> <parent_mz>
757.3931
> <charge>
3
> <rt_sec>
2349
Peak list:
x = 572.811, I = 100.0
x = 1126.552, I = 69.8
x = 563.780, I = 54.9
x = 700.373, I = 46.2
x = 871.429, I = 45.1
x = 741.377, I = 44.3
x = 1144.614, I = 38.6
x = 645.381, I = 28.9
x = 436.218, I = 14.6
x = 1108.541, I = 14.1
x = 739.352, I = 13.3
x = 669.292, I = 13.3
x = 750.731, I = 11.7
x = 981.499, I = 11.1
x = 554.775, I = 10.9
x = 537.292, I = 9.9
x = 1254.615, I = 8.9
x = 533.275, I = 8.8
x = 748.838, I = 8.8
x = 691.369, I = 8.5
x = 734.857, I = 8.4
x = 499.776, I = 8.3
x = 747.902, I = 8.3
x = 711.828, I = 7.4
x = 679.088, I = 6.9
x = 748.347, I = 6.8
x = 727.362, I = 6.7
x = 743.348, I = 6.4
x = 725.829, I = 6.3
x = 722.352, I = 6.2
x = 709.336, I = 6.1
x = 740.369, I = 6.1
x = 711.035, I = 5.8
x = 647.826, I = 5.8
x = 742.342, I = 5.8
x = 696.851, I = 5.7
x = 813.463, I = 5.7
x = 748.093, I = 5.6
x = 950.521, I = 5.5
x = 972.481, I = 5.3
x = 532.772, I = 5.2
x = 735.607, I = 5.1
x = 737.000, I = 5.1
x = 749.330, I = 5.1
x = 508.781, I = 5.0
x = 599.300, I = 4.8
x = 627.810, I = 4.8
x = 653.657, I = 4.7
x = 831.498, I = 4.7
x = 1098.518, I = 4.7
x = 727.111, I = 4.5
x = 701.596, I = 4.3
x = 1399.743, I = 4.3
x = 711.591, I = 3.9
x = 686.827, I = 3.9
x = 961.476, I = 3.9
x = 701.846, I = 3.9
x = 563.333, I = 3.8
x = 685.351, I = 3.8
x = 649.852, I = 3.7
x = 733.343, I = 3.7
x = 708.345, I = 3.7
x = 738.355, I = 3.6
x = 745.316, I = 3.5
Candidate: REPPPPQTLGAPGTPPQADSTR (0.60)
Neutral mass: 2269.157 Da
Matched peaks:
436.218  y8^2
499.776  b9-18^2
508.781  b9^2
537.292  b10^2
554.775  y11-18^2
563.780  y11^2
572.811  b11^2
599.300  y12^2
627.810  y13^2
649.852  b13^2
691.369  b14-18^2
700.373  b14^2
871.429  y8
972.481  y9
1108.541  y11-18
1126.552  y11
1144.614  b11
1254.615  y13
1399.743  b14

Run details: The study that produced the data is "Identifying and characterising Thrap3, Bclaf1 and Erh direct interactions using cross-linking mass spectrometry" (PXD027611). Sample organism: Mus musculus. Experimental condition: strain: mouse embryonic stem cells; material: nuclear extract; treatment: DSSO cross-linking; extract: anti-ARID1A immunoprecipitation, high-pH reversed-phase fractionated. Digestion protease: trypsin. Mass spectrometer: Orbitrap Fusion Lumos. Fragmentation method: CID.